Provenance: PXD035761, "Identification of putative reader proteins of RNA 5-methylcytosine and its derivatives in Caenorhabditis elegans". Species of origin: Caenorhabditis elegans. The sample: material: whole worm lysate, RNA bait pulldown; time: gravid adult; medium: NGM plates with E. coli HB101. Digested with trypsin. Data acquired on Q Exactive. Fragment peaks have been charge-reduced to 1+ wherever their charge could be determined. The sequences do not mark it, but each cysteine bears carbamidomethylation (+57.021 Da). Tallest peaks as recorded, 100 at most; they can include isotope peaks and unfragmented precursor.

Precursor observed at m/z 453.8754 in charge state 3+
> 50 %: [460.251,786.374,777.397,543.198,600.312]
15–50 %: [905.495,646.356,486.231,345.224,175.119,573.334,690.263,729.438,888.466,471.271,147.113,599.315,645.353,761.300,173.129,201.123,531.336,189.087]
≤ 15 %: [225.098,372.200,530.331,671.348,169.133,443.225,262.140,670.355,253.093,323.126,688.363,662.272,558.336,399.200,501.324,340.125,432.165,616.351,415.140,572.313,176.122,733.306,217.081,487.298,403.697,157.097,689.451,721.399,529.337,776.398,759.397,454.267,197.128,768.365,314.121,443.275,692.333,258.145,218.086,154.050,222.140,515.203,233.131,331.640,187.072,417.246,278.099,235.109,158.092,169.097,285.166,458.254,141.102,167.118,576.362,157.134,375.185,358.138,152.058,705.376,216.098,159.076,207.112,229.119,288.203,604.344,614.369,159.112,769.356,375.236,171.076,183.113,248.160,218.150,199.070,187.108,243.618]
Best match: CRDQ(-17.03)FAISHDK
Probability: 75%
Measured neutral mass: 1358.604 Da
Peak labels: 147.113 [y1], 159.076 [b2++], 235.109 [y4-NH3++], 243.618 [y4++], 262.140 [y2], 399.200 [y3], 415.140 [b3-NH3], 432.165 [b3], 486.231 [y4], 515.203 [a4], 543.198 [b4], 599.315 [y5], 662.272 [a5], 670.355 [y6], 690.263 [b5], 733.306 [a6], 761.300 [b6]